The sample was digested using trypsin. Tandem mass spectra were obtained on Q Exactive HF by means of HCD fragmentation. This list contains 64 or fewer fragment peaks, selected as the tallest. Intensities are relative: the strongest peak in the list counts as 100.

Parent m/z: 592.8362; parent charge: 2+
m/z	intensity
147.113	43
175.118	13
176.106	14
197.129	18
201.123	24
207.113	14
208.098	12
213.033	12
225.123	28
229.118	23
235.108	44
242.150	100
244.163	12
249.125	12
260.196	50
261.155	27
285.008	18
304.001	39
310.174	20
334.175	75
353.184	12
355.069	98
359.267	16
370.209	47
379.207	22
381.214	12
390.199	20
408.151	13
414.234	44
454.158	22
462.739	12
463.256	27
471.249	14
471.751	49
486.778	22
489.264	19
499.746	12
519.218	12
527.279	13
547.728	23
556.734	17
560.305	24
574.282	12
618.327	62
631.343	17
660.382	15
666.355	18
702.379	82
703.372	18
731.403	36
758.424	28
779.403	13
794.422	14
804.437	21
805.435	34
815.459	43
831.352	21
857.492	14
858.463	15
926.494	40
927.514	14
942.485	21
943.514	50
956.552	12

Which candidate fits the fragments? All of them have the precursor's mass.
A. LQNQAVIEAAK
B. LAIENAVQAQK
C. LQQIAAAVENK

Answer: C

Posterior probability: 0.99
Explained peaks: y1 +K = 147.113, y2 +N = 261.155, y3 +E = 390.199, y4 +V = 489.264, y5 +A = 560.305, y6 +A = 631.343, y7 +A = 702.379, y8 +I = 815.459, y9 +Q = 943.514, b2 +LQ = 242.150, b3 +Q = 370.209, y9-NH3 = 926.494, y9-H2O(2+) = 463.256, b2-NH3 = 225.123, b3-NH3 = 353.184